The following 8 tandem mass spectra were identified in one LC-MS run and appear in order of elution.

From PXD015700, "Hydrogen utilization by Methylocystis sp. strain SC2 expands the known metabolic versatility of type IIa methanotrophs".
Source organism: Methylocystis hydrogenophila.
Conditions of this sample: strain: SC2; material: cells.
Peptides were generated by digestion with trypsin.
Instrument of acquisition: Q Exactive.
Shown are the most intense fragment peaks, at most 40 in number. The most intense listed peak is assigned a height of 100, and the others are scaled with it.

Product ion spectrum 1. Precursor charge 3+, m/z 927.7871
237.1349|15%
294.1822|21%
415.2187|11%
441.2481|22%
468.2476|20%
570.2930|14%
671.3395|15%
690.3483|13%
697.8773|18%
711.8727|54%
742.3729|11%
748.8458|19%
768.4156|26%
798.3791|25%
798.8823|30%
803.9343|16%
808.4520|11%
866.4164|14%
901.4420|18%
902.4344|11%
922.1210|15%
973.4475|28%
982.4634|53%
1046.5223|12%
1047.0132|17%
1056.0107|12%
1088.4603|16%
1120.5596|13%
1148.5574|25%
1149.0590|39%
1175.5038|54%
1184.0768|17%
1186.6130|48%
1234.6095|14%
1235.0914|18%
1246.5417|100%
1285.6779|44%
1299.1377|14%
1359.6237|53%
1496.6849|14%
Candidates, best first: {"AIETAGFKPGVDVHLASDC[Carbamidomethyl]AATEFFK": "very high, 99%"}
PTMs: carbamidomethylation on C19; Calculated monoisotopic mass: 2780.3480 Da; Intensity explained: 88%; From protein: Enolase (eno, A0A3G8M187); Location: 225-250; Order not fixed by the main ion series: A1-I2, G6-F7, P9-D12, S17-D18, C19-A20, F25-K26
Peak assignments:
237.1349|15% <VH internal>
294.1822|21% <y2>
415.2187|11% <b4>
441.2481|22% <y3>
468.2476|20% <b5-H2O>
570.2930|14% <y4>
671.3395|15% <y5>
690.3483|13% <b7>
697.8773|18% <?>
711.8727|54% <b14 2+>
742.3729|11% <y6>
748.8458|19% <y13 2+>
768.4156|26% <b15 2+>
798.3791|25% <y14 2+>
798.8823|30% <y14 2+ M+1>
803.9343|16% <b16 2+>
808.4520|11% <?>
866.4164|14% <y24 3+>
901.4420|18% <?>
902.4344|11% <?>
922.1210|15% <p-NH3 3+>
973.4475|28% <y8>
982.4634|53% <y18 2+>
1046.5223|12% <y19 2+>
1047.0132|17% <b21-H2O 2+>
1056.0107|12% <b21 2+>
1088.4603|16% <?>
1120.5596|13% <?>
1148.5574|25% <y21 2+>
1149.0590|39% <y21 2+ M+1>
1175.5038|54% <y10>
1184.0768|17% <y22 2+>
1186.6130|48% <b12>
1234.6095|14% <y23 2+>
1235.0914|18% <?>
1246.5417|100% <y11>
1285.6779|44% <b13>
1299.1377|14% <?>
1359.6237|53% <y12>
1496.6849|14% <y13>

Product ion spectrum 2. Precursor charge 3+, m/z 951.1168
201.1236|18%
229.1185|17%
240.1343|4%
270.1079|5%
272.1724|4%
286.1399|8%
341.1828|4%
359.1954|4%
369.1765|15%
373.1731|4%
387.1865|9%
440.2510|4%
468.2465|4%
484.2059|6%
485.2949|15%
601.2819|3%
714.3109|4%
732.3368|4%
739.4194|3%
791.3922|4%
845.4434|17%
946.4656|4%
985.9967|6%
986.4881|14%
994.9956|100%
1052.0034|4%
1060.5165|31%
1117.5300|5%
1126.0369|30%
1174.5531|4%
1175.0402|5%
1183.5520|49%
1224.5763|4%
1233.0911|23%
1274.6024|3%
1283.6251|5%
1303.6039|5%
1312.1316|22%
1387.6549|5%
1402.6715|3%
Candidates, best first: {"VEGTVDMMPSDILYHTYLGEDGRPR": "high, 90%"}
PTMs: none; Calculated monoisotopic mass: 2850.3317 Da; Intensity explained: 90%; From protein: MoxR family ATPase (F7D13_08095, A0ABX6EGT6); Location: 77-101; Order not fixed by the main ion series: V1-E2, S10-D11, I12-D21, G22-R23, P24-R25
Peak assignments:
201.1236|18% <a2>
229.1185|17% <b2>
240.1343|4% <?>
270.1079|5% <?>
272.1724|4% <y2>
286.1399|8% <b3>
341.1828|4% <?>
359.1954|4% <a4>
369.1765|15% <b4-H2O>
373.1731|4% <GTVD internal>
387.1865|9% <b4>
440.2510|4% <?>
468.2465|4% <b5-H2O>
484.2059|6% <?>
485.2949|15% <y4>
601.2819|3% <b6>
714.3109|4% <b7-H2O>
732.3368|4% <?>
739.4194|3% <?>
791.3922|4% <?>
845.4434|17% <y14 2+>
946.4656|4% <y16 2+>
985.9967|6% <y17-H2O 2+>
986.4881|14% <y17-NH3 2+>
994.9956|100% <y17 2+>
1052.0034|4% <y18-NH3 2+>
1060.5165|31% <y18 2+>
1117.5300|5% <?>
1126.0369|30% <y19 2+>
1174.5531|4% <y20-H2O 2+>
1175.0402|5% <b21-H2O 2+>
1183.5520|49% <y20 2+>
1224.5763|4% <y21-NH3 2+>
1233.0911|23% <y21 2+>
1274.6024|3% <y22-H2O 2+>
1283.6251|5% <y22 2+>
1303.6039|5% <y23-NH3 2+>
1312.1316|22% <y23 2+>
1387.6549|5% <?>
1402.6715|3% <?>

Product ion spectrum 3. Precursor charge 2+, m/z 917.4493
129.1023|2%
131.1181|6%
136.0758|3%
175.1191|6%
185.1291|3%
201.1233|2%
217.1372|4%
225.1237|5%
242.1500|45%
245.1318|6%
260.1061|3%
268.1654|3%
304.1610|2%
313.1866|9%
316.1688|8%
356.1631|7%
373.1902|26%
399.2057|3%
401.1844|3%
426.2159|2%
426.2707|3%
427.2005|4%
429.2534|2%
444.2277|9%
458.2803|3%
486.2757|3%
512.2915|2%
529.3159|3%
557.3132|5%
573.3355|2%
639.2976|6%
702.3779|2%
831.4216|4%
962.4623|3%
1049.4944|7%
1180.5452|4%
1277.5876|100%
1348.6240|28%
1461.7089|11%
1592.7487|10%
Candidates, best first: {"LQMLAPMSMEEVVAER": "very high, 99%"}
PTMs: none; Calculated monoisotopic mass: 1832.8835 Da; Intensity explained: 87%; Order not fixed by the main ion series: L1-Q2, V12-A14
Peak assignments:
129.1023|2% <?>
131.1181|6% <?>
136.0758|3% <?>
175.1191|6% <y1>
185.1291|3% <LA internal>
201.1233|2% <?>
217.1372|4% <ML-CO internal>
225.1237|5% <b2-NH3>
242.1500|45% <b2>
245.1318|6% <ML internal>
260.1061|3% <QM internal>
268.1654|3% <?>
304.1610|2% <y2>
313.1866|9% <?>
316.1688|8% <MLA internal>
356.1631|7% <b3-NH3>
373.1902|26% <b3>
399.2057|3% <?>
401.1844|3% <?>
426.2159|2% <?>
426.2707|3% <?>
427.2005|4% <?>
429.2534|2% <?>
444.2277|9% <QMLA internal>
458.2803|3% <a4>
486.2757|3% <b4>
512.2915|2% <?>
529.3159|3% <a5>
557.3132|5% <b5>
573.3355|2% <y5>
639.2976|6% <y11 2+>
702.3779|2% <y6>
831.4216|4% <y7>
962.4623|3% <y8>
1049.4944|7% <y9>
1180.5452|4% <y10>
1277.5876|100% <y11>
1348.6240|28% <y12>
1461.7089|11% <y13>
1592.7487|10% <y14>

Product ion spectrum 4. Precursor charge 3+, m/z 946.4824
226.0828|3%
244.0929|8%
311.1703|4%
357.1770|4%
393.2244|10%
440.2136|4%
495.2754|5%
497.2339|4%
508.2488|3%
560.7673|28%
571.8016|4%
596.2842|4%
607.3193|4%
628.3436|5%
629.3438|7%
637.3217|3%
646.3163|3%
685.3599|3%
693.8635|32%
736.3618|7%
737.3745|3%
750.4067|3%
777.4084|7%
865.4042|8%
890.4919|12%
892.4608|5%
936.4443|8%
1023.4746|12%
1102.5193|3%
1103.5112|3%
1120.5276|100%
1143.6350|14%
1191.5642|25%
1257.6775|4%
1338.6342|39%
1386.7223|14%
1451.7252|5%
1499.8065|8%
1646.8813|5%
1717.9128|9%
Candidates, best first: {"MLIHPGQIGPVNEIFAPSAEEVDFAR": "very high, 99%"}
PTMs: none; Calculated monoisotopic mass: 2836.4218 Da; Intensity explained: 93%; Order not fixed by the main ion series: M1-H4, P5-Q7, G9-V11, F24-R26
Peak assignments:
226.0828|3% <NE-H2O internal>
244.0929|8% <NE internal>
311.1703|4% <PVN internal>
357.1770|4% <NEI internal>
393.2244|10% <y3>
440.2136|4% <PVNE internal>
495.2754|5% <b4>
497.2339|4% <?>
508.2488|3% <y4>
560.7673|28% <y10 2+>
571.8016|4% <?>
596.2842|4% <y11 2+>
607.3193|4% <y5>
628.3436|5% <?>
629.3438|7% <b12 2+>
637.3217|3% <?>
646.3163|3% <?>
685.3599|3% <?>
693.8635|32% <b13 2+>
736.3618|7% <y6>
737.3745|3% <?>
750.4067|3% <b14 2+>
777.4084|7% <b7>
865.4042|8% <y7>
890.4919|12% <b8>
892.4608|5% <?>
936.4443|8% <y8>
1023.4746|12% <y9>
1102.5193|3% <y10-H2O>
1103.5112|3% <y10-NH3>
1120.5276|100% <y10>
1143.6350|14% <b11>
1191.5642|25% <y11>
1257.6775|4% <b12>
1338.6342|39% <y12>
1386.7223|14% <b13>
1451.7252|5% <y13>
1499.8065|8% <b14>
1646.8813|5% <b15>
1717.9128|9% <b16>

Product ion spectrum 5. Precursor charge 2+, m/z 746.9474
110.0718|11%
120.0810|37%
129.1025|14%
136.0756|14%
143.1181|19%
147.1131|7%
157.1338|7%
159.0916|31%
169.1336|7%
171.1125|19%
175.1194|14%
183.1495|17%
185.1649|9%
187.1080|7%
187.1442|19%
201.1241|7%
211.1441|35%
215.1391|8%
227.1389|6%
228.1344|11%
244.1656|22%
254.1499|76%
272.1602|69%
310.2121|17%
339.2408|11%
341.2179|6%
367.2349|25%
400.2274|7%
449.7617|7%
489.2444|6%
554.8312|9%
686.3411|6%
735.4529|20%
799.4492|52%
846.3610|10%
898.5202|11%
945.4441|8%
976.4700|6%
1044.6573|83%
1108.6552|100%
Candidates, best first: {"GITIPIVPGIM[Oxidation]PIR": "very high, 98%"}
PTMs: oxidation on M11; Calculated monoisotopic mass: 1491.8847 Da; Intensity explained: 74%; Order not fixed by the main ion series: G1-I2, P5-I6, P8-M11, P12-I13
Peak assignments:
110.0718|11% <?>
120.0810|37% <?>
129.1025|14% <?>
136.0756|14% <?>
143.1181|19% <a2>
147.1131|7% <?>
157.1338|7% <?>
159.0916|31% <?>
169.1336|7% <?>
171.1125|19% <b2>
175.1194|14% <y1>
183.1495|17% <IP-CO internal>
185.1649|9% <?>
187.1080|7% <?>
187.1442|19% <IT-CO internal>
201.1241|7% <?>
211.1441|35% <IP internal>
215.1391|8% <IT internal>
227.1389|6% <?>
228.1344|11% <?>
244.1656|22% <a3>
254.1499|76% <b3-H2O>
272.1602|69% <b3>
310.2121|17% <PIV internal>
339.2408|11% <?>
341.2179|6% <?>
367.2349|25% <b4-H2O>
400.2274|7% <y7 2+>
449.7617|7% <y8 2+>
489.2444|6% <?>
554.8312|9% <y10 2+>
686.3411|6% <?>
735.4529|20% <y7-CH4SO>
799.4492|52% <y7>
846.3610|10% <?>
898.5202|11% <y8>
945.4441|8% <?>
976.4700|6% <?>
1044.6573|83% <y10-CH4SO>
1108.6552|100% <b11>

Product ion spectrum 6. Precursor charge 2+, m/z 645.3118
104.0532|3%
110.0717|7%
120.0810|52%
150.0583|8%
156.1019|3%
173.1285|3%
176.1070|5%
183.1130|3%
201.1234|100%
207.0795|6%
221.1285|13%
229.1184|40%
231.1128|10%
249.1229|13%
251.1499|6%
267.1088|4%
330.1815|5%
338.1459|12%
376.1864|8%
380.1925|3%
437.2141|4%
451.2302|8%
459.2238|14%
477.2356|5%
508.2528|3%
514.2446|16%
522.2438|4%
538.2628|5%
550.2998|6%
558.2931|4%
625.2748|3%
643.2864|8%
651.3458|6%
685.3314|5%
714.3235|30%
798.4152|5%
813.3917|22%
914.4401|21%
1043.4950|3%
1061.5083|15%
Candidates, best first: {"DIFTVAEHLGGM": "very high, 99%"}
PTMs: none; Calculated monoisotopic mass: 1288.6122 Da; Intensity explained: 89%; Order not fixed by the main ion series: D1-I2, H8-G10
Peak assignments:
104.0532|3% <imm(M)>
110.0717|7% <imm(H)>
120.0810|52% <imm(F)>
150.0583|8% <y1>
156.1019|3% <?>
173.1285|3% <?>
176.1070|5% <?>
183.1130|3% <?>
201.1234|100% <a2>
207.0795|6% <y2>
221.1285|13% <FT-CO internal>
229.1184|40% <b2>
231.1128|10% <FT-H2O internal>
249.1229|13% <FT internal>
251.1499|6% <HL internal>
267.1088|4% <EH internal>
330.1815|5% <?>
338.1459|12% <AEH internal>
376.1864|8% <b3>
380.1925|3% <EHL internal>
437.2141|4% <VAEH internal>
451.2302|8% <AEHL internal>
459.2238|14% <b4-H2O>
477.2356|5% <b4>
508.2528|3% <?>
514.2446|16% <y5>
522.2438|4% <?>
538.2628|5% <?>
550.2998|6% <?>
558.2931|4% <b5-H2O>
625.2748|3% <y6-H2O>
643.2864|8% <y6>
651.3458|6% <?>
685.3314|5% <?>
714.3235|30% <y7>
798.4152|5% <?>
813.3917|22% <y8>
914.4401|21% <y9>
1043.4950|3% <y10-H2O>
1061.5083|15% <y10>

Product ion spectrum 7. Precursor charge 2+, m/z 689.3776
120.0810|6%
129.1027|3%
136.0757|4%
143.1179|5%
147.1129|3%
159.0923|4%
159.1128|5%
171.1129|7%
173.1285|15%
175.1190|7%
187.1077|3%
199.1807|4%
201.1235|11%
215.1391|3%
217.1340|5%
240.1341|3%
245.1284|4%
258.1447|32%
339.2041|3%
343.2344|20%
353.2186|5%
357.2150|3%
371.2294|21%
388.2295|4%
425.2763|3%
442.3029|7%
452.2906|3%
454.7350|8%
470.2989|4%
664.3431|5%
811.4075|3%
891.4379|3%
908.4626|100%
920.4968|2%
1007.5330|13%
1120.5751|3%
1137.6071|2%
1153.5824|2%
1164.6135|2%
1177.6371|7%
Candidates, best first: {"SLGLVPFFEAAAR": "very high, 99%"}
PTMs: none; Calculated monoisotopic mass: 1376.7452 Da; Intensity explained: 85%; From protein: Cobyric acid synthase (cobQ, A0ABX6EH16); Location: 220-232; Order not fixed by the main ion series: S1-L2, F8-E9
Peak assignments:
120.0810|6% <imm(F)>
129.1027|3% <?>
136.0757|4% <?>
143.1179|5% <LG-CO internal>
147.1129|3% <?>
159.0923|4% <?>
159.1128|5% <?>
171.1129|7% <LG internal>
173.1285|15% <a2>
175.1190|7% <y1>
187.1077|3% <?>
199.1807|4% <?>
201.1235|11% <b2>
215.1391|3% <?>
217.1340|5% <PF-CO internal>
240.1341|3% <b3-H2O>
245.1284|4% <PF internal>
258.1447|32% <b3>
339.2041|3% <?>
343.2344|20% <a4>
353.2186|5% <b4-H2O>
357.2150|3% <?>
371.2294|21% <b4>
388.2295|4% <y4>
425.2763|3% <?>
442.3029|7% <a5>
452.2906|3% <b5-H2O>
454.7350|8% <y8 2+>
470.2989|4% <b5>
664.3431|5% <y6>
811.4075|3% <y7>
891.4379|3% <y8-NH3>
908.4626|100% <y8>
920.4968|2% <?>
1007.5330|13% <y9>
1120.5751|3% <?>
1137.6071|2% <?>
1153.5824|2% <?>
1164.6135|2% <?>
1177.6371|7% <y11>

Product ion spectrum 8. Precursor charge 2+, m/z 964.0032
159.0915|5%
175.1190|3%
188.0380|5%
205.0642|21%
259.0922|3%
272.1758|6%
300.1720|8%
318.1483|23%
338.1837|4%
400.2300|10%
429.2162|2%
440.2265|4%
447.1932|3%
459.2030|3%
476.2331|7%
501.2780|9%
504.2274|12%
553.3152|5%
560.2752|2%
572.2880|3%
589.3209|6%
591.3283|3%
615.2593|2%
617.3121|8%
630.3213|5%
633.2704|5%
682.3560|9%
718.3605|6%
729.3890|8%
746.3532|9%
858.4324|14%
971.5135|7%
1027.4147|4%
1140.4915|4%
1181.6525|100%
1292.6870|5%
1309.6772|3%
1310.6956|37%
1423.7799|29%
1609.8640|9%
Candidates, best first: {"GM[Oxidation]LWLEPLIEVETPAGR": "very high, 99%"}
PTMs: oxidation on M2; Calculated monoisotopic mass: 1925.9921 Da; Intensity explained: 90%; Order not fixed by the main ion series: G1-M2, P7-L8, P14-G16
Peak assignments:
159.0915|5% <imm(W)>
175.1190|3% <y1>
188.0380|5% <?>
205.0642|21% <b2>
259.0922|3% <?>
272.1758|6% <LW-CO internal>
300.1720|8% <LW internal>
318.1483|23% <b3>
338.1837|4% <?>
400.2300|10% <y4>
429.2162|2% <WLE internal>
440.2265|4% <b4-CH4SO>
447.1932|3% <?>
459.2030|3% <?>
476.2331|7% <a4>
501.2780|9% <y5>
504.2274|12% <b4>
553.3152|5% <b5-CH4SO>
560.2752|2% <?>
572.2880|3% <?>
589.3209|6% <a5>
591.3283|3% <y11 2+>
615.2593|2% <?>
617.3121|8% <b5>
630.3213|5% <y6>
633.2704|5% <?>
682.3560|9% <b6-CH4SO>
718.3605|6% <a6>
729.3890|8% <y7>
746.3532|9% <b6>
858.4324|14% <y8>
971.5135|7% <y9>
1027.4147|4% <?>
1140.4915|4% <?>
1181.6525|100% <y11>
1292.6870|5% <y12-H2O>
1309.6772|3% <?>
1310.6956|37% <y12>
1423.7799|29% <y13>
1609.8640|9% <y14>